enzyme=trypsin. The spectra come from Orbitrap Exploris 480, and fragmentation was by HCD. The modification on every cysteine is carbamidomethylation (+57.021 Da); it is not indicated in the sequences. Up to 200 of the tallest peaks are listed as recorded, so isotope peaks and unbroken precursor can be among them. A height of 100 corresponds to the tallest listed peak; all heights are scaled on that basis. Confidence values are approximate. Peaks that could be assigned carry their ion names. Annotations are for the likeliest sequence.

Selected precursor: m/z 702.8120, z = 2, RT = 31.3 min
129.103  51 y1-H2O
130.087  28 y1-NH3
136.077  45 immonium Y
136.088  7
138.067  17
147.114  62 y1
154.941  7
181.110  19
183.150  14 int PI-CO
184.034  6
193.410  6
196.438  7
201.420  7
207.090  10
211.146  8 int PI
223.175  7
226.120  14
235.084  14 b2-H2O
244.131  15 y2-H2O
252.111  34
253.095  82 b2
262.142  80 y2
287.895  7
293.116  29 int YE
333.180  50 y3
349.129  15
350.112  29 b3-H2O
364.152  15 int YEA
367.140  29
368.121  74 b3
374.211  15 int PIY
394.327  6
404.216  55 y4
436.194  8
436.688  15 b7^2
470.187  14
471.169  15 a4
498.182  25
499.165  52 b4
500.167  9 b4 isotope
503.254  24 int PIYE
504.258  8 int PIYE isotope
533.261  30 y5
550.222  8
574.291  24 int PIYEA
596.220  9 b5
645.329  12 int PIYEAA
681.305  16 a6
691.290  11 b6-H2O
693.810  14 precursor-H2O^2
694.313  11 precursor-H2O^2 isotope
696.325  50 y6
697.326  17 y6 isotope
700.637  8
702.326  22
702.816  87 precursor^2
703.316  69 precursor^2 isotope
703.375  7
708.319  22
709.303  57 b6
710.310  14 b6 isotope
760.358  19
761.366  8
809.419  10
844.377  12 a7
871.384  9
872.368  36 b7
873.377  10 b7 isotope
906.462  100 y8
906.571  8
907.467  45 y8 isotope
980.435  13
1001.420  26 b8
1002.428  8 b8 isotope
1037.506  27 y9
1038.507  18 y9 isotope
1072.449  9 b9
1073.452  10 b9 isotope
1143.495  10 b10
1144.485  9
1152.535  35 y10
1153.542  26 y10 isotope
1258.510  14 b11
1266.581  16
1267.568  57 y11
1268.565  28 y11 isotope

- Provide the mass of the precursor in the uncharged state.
  1403.609 Da, i.e. (m/z − 1.00728) × 2.

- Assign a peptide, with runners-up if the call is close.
  HN[Deamidated]DMPIYEAADK - secure, 99%

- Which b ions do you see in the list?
  b2, b3, b4, b5, b6, b7, b8, b9, b10 and b11.